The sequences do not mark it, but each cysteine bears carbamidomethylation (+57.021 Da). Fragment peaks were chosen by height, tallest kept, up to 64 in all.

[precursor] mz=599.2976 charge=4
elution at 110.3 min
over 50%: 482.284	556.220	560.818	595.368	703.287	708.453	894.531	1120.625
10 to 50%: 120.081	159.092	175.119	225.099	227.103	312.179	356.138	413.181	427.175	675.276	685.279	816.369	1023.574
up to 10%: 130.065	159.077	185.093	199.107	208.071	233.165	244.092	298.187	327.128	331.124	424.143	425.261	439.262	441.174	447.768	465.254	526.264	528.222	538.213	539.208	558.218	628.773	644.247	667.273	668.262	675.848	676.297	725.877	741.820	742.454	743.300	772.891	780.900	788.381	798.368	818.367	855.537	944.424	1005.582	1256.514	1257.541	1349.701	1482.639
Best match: SHMAEFLQTGGDPEWLLGLHR
Chance of being right: 99%
Other candidates: none in contention
Molecular formula: C107H160N30O31S; Monoisotopic mass: 2393.1586 Da; Mass error: +1.1 ppm; Explained intensity: 89%; Bonds covered: 17 of 20; Protein's organism: Homo sapiens; Neutral mass: 2393.161 Da; Peptide ends: one end was not made by the enzyme
Annotation:
120.081,imm. F
159.077,internal TG
159.092,imm. W
175.119,y1+
199.107,internal PE-CO
225.099,b2+
227.103,internal PE
298.187,y5++
312.179,y2+
327.128,internal GGDP
331.124,internal TGGD
356.138,b3+
413.181,internal PEW
425.261,y3+
427.175,b4+
447.768,y7++
465.254,y4-NH3+
482.284,y4+
526.264,internal PEWL
528.222,a5+
538.213,b5-H2O+
556.220,b5+
560.818,y9++
595.368,y5+
628.773,b12-H2O++
685.279,b6-H2O+
703.287,b6+
708.453,y6+
725.877,y13++
741.820,b14-H2O++
780.900,y14-H2O++
788.381,a7+
798.368,b7-H2O+
816.369,b7+
894.531,y7+
944.424,b8+
1023.574,y8+
1120.625,y9+
1349.701,y12+
1482.639,b14-H2O+

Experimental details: Organism(s): Homo sapiens. Sample conditions: strain: HepG2; material: cell lysate; extract: anti-Flag pull-down; time: 24 h after adenovirus. enzyme=trypsin. Instrument and fragmentation method: Orbitrap Fusion, HCD.